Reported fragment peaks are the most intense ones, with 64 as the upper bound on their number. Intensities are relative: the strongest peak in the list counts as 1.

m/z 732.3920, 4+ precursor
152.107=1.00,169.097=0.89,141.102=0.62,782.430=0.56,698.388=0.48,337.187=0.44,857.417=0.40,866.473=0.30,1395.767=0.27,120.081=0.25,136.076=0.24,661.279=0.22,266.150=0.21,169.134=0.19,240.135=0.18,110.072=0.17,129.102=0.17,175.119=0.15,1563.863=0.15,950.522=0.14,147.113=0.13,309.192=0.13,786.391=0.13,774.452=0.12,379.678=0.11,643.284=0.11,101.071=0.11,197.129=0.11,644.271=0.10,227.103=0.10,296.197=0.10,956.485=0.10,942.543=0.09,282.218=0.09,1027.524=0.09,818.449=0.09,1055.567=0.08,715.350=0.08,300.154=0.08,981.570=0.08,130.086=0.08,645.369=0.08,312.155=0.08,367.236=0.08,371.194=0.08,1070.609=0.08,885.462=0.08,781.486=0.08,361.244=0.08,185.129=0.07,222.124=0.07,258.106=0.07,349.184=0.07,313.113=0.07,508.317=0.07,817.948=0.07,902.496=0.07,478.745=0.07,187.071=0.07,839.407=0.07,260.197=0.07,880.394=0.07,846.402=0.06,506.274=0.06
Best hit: FGQGEAAPVVAPAPAPAPEVQTK[+68.0262]HFTLK (prob. 99%)
PTMs: crotonylation on K23
Error: +0.0 ppm
Bonds covered: 14 of 27
Protein match: Outer membrane protein A (ompA, P0A911)
Position in protein: 191-218
Taxon: Escherichia coli
Precursor neutral mass: 2925.539 Da
Residues the ladder does not order: F1-V9, P12-A13, P16-A17, P18-V20, T22-K23
Explained peaks: 147.113 is y1, 260.197 is y2, 361.244 is y3, 508.317 is y4, 645.369 is y5, 942.543 is y7, 1070.609 is y8, 1395.767 is y11, 698.388 is y11^2, 1563.863 is y13, 782.430 is y13^2, 817.948 is y14^2, 866.473 is y15^2, 950.522 is y17^2, 857.417 is b9, 956.485 is b10, 1027.524 is b11, 129.102 is y1-H2O, 130.086 is y1-NH3, 643.284 is b7-H2O, 644.271 is b7-NH3, 839.407 is b9-H2O, 240.135 is internal AAP, 266.150 is internal PAP, 296.197 is internal PVV, 337.187 is internal APAP, 367.236 is internal APVV, 101.071 is immonium Q, 110.072 is immonium H, 120.081 is immonium F, 818.449 is y14^2+i

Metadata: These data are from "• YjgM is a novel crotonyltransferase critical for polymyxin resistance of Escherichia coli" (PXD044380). This sample is of Escherichia coli origin. Recorded for this sample: material: whole-cell protein; genotype: wild type; extract: crotonyl-lysine peptide enrichment. Cleaved with trypsin. The instrument in this experiment was Q Exactive; ions were fragmented by HCD.